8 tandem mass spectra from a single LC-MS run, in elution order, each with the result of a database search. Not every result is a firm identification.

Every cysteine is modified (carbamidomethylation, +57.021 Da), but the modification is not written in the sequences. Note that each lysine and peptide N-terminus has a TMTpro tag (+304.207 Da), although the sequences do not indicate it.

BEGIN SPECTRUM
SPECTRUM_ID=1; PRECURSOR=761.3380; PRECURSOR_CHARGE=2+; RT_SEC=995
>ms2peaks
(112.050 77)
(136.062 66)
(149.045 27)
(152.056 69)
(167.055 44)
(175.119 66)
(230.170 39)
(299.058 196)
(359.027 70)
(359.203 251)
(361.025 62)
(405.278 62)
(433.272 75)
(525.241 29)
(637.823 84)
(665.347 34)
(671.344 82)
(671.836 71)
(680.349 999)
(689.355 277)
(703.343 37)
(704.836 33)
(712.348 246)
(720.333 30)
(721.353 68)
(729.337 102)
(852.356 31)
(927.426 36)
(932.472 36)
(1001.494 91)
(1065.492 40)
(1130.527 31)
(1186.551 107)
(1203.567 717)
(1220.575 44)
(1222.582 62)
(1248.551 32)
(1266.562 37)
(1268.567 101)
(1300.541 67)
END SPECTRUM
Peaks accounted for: y1 +R (175.119) | y3 +PS (359.203) | b1 +Q (433.272) | b6-CH4SO (932.472) | b7-H3PO4 (1065.492) | a1 (405.278) | parent-H3PO4^2 (712.348) | parent-CH4SO^2 (729.337)
Likeliest peptide: QM(ox)SSQNS(ph)PSR
Posterior probability: 0.65
Other contenders: QM(ox)SS(ph)QNSPSR (0.10); QM(ox)S(ph)SQNSPSR (0.10)
Protein match: Nuclear receptor coactivator 1 (Ncoa1, P70365); Organism: Mus musculus

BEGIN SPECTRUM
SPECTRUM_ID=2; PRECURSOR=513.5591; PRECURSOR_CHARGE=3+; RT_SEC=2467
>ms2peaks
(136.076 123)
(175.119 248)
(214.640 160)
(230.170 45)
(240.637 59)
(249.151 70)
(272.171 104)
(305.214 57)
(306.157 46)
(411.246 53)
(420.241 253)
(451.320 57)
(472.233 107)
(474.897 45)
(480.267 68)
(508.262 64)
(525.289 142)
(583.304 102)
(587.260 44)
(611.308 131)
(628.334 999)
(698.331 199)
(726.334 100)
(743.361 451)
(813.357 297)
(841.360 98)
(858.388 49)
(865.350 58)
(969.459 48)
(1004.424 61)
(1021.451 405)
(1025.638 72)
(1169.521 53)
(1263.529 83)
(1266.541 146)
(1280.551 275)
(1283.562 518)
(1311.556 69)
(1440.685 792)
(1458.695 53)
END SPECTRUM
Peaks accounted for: y1 +R (175.119) | y3^2 +PR (214.640) | b1 +D (420.241) | b2 +Y (583.304) | b3 +D (698.331) | b4 +D (813.357) | y3-NH3 (411.246) | y4-H3PO4^2 (249.151) | y5-H3PO4 (628.334) | y6-H3PO4 (743.361) | y7-H3PO4 (858.388) | y8-H3PO4 (1021.451) | Y immonium (136.076) | whole tag (305.214)
Likeliest peptide: DYDDMS(ph)PRR
Posterior probability: 0.99
Other contenders: nothing close
Matched intensity: 51%; Backbone bonds with an ion: 6 of 8; Protein match: Heterogeneous nuclear ribonucleoprotein K (Hnrnpk, P61979); Organism: Mus musculus

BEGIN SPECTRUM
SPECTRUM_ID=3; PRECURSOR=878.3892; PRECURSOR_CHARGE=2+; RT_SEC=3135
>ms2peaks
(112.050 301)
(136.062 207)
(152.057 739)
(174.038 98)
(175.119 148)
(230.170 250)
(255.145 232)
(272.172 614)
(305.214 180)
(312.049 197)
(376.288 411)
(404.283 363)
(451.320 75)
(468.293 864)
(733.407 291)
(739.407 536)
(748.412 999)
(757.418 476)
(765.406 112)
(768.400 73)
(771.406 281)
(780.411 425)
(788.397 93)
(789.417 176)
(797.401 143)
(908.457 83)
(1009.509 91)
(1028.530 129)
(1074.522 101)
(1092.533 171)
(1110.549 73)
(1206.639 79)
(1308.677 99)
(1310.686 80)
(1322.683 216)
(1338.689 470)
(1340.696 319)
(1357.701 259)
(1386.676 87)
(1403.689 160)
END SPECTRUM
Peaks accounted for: y1 +R (175.119) | y2 +P (272.172) | y4 +PV (468.293) | b1 +V (404.283) | y2-NH3 (255.145) | y8-H3PO4 (768.400) | a1 (376.288) | whole tag (305.214)
Likeliest peptide: VM(ox)TAS(ph)GSSS(ph)PVPR
Posterior probability: 0.40
Other contenders: VM(ox)T(ph)ASGSSS(ph)PVPR (0.30); VM(ox)TAS(ph)GSS(ph)SPVPR (0.05); VM(ox)TAS(ph)GS(ph)SSPVPR (0.05)

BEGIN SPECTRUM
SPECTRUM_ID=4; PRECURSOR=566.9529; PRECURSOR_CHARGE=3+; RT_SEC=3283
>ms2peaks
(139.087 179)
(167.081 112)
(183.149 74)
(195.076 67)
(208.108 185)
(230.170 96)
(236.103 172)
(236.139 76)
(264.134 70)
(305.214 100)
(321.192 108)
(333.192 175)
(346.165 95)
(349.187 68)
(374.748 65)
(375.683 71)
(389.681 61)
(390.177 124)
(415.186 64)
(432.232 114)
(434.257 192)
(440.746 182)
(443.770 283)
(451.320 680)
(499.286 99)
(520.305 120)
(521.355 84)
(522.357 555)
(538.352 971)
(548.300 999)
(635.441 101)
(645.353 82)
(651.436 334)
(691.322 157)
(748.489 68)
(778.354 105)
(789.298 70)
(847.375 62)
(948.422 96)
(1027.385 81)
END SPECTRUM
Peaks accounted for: y1 +K (451.320) | y2 +A (522.357) | y3 +L (635.441) | b4 (789.298) | y8-NH3^2 (548.300) | b4-H3PO4 (691.322) | b5-H3PO4 (778.354) | whole tag (305.214)
Likeliest peptide: S(ph)DSDSSTLAK
Posterior probability: 0.65
Other contenders: SDS(ph)DSSTLAK (0.35)
Protein match: Protein WWC2 (Wwc2, Q6NXJ0); Organism: Mus musculus

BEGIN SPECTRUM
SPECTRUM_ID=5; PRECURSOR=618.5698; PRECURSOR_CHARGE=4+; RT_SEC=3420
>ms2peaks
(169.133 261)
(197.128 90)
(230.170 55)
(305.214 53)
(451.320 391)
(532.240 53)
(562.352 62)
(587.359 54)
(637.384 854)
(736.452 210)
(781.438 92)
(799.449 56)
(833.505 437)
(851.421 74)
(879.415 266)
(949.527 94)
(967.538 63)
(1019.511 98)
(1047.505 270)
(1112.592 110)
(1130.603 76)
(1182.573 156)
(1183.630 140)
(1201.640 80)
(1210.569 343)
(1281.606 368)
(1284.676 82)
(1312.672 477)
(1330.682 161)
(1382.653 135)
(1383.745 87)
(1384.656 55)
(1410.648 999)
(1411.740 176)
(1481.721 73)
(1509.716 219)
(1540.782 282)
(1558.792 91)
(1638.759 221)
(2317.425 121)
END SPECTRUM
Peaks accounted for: y1 +K (451.320) | y3 +GE (637.384) | y4 +V (736.452) | y5 +P (833.505) | b5 (879.415) | b7 +PA (1047.505) | b8 +Y (1210.569) | b9 +A (1281.606) | b10 +E (1410.648) | b11 +V (1509.716) | b12 +E (1638.759) | y2-H2O (562.352) | b3-H3PO4 (587.359) | b5-H3PO4 (781.438) | b7-H3PO4 (949.527) | b8-H3PO4 (1112.592) | b9-H3PO4 (1183.630) | b10-H3PO4 (1312.672) | b11-H3PO4 (1411.740) | b12-H3PO4 (1540.782) | a5 (851.421) | a7 (1019.511) | a8 (1182.573) | a10 (1382.653) | a11 (1481.721) | internal-PV-CO (169.133) | internal-PV (197.128) | internal-PAYAE (532.240) | whole tag (305.214)
Likeliest peptide: RGS(ph)GHPAYAEVEPVGEK
Posterior probability: 0.99
Other contenders: nothing close
Matched intensity: 88%; Backbone bonds with an ion: 10 of 16; Protein match: Plexin domain-containing protein 2 (Plxdc2, Q9DC11); Organism: Mus musculus

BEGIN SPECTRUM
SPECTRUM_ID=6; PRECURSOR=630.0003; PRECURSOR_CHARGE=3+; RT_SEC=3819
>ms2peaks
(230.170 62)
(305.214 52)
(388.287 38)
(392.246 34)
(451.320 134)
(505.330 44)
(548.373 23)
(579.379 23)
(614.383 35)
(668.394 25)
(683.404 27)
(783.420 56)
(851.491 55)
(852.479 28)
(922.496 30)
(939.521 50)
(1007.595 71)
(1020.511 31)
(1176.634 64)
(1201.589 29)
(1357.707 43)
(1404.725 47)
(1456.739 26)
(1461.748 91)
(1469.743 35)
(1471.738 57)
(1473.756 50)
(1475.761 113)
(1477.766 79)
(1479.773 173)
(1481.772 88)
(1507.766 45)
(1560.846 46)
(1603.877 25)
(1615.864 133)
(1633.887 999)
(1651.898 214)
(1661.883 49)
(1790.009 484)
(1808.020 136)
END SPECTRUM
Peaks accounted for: y1 +K (451.320) | y2 +Y (614.383) | b1 +S (392.246) | b2 +L (505.330) | b3 +Y (668.394) | b4 +D (783.420) | b5 +R (939.521) | y3-H3PO4 (683.404) | y5-H3PO4 (851.491) | y6-H3PO4 (1007.595) | b5-NH3 (922.496) | b8-H3PO4 (1176.634) | whole tag (305.214)
Likeliest peptide: SLYDRPAS(ph)YK
Posterior probability: 0.99
Other contenders: nothing close
Matched intensity: 18%; Backbone bonds with an ion: 7 of 9; Protein match: Platelet-derived growth factor receptor alpha (Pdgfra, P26618); Organism: Mus musculus

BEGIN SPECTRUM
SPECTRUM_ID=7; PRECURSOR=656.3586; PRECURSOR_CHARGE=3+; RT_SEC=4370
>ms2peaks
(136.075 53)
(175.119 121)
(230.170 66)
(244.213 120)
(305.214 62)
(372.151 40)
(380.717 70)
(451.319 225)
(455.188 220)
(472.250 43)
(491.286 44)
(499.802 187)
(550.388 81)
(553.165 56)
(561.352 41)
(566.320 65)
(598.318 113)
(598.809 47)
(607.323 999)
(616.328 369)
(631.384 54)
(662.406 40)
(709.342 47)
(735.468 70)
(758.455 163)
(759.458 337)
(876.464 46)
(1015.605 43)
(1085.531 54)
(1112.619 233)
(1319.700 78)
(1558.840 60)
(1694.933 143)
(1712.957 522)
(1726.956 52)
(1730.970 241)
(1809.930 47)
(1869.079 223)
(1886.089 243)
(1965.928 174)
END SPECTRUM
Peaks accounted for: y1 +K (451.319) | y2 +V (550.388) | y4 +GQ (735.468) | b6 (1085.531) | b9^2 +FGQ (709.342) | b3-H3PO4 (631.384) | b4-H3PO4^2 (380.717) | b9-H3PO4 (1319.700) | whole tag (305.214)
Likeliest peptide: TRS(ph)EINFGQVK
Posterior probability: 0.60
Other contenders: T(ph)RSEINFGQVK (0.30)
Protein match: Mitogen-activated protein kinase kinase kinase kinase 3 (Map4k3, Q99JP0); Organism: Mus musculus

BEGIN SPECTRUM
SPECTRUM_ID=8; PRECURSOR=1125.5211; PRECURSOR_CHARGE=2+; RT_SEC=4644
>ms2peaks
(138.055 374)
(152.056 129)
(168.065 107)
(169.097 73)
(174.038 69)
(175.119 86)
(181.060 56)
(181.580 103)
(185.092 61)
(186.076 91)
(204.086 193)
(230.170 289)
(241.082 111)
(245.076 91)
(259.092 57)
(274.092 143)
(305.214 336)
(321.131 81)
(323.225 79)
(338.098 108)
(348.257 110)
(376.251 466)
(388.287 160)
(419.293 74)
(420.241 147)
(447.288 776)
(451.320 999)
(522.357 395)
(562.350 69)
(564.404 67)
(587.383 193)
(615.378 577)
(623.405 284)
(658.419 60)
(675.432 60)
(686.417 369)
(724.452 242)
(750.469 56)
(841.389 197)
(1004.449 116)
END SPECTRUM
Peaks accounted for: y1 +K (451.320) | y2 +L (564.404) | y4 +GE (750.469) | b1 +D (420.241) | b4 +EYE (841.389) | b5 +Y (1004.449) | y3-H2O (675.432) | whole tag (305.214)
Likeliest peptide: DEYEYVS(ph)DDGELK
Posterior probability: 0.95
Other contenders: nothing close
Matched intensity: 25%; Backbone bonds with an ion: 6 of 12; Protein match: Lysine-specific demethylase PHF2 (Phf2, Q9WTU0); Organism: Mus musculus

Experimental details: Biological source: Mus musculus. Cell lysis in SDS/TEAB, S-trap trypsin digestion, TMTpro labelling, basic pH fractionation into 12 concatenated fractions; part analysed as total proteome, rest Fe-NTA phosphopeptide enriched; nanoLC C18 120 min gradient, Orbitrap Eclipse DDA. The sample: material: chondrocytes; extract: phosphopeptide enriched (Fe-NTA); fraction: 02. Enzymatic digestion was performed using trypsin.